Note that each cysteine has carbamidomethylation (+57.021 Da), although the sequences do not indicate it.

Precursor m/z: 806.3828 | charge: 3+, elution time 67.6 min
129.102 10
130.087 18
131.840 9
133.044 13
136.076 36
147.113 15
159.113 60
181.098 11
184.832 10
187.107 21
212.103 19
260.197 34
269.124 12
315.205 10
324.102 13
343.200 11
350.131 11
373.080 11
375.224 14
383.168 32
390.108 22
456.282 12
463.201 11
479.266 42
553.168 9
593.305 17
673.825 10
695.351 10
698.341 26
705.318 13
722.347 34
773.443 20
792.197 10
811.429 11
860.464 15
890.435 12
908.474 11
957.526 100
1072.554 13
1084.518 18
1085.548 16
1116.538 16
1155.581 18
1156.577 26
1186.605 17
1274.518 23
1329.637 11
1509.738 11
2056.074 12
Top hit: SVPGNNPLEYCNDPSGDILDIK (strong, 90%)
Molecular formula: C103H161N27O38S | Mass error: +2.0 ppm | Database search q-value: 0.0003 | From protein: Phosphatidylglycerol/phosphatidylinositol transfer protein (pltp, O94183) | Position in protein: 40-61 | Taxon: Aspergillus oryzae
Fragment assignments: y1 +K (147.113), y2 +I (260.197), y3 +D (375.224), y7 (773.443), y9 +PS (957.526), y9 2+ (479.266), y10 +D (1072.554), y11 +N (1186.605), y12 2+ +C (673.825), b2 +SV (187.107), y1-H2O (129.102), y1-NH3 (130.087), b9-H2O (890.435), a2 (159.113), internal NP (212.103), internal PGN (269.124), internal YC (324.102), internal PGNN (383.168), internal CND (390.108), internal YCND (553.168), internal PGNNPL (593.305), imm. C(cam) (133.044), imm. Y (136.076)

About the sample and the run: The study covers Lathyrus oleraceus and Aspergillus oryzae RIB40. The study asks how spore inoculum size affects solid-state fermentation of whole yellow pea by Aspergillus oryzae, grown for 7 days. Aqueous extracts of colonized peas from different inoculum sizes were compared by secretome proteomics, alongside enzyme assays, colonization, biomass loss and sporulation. Recorded for this sample: material: aqueous extract of colonized pea; time: 7 days; medium: whole yellow pea (solid-state fermentation). The peptides come from proteins digested with trypsin. The instrument in this experiment was Orbitrap Exploris 480.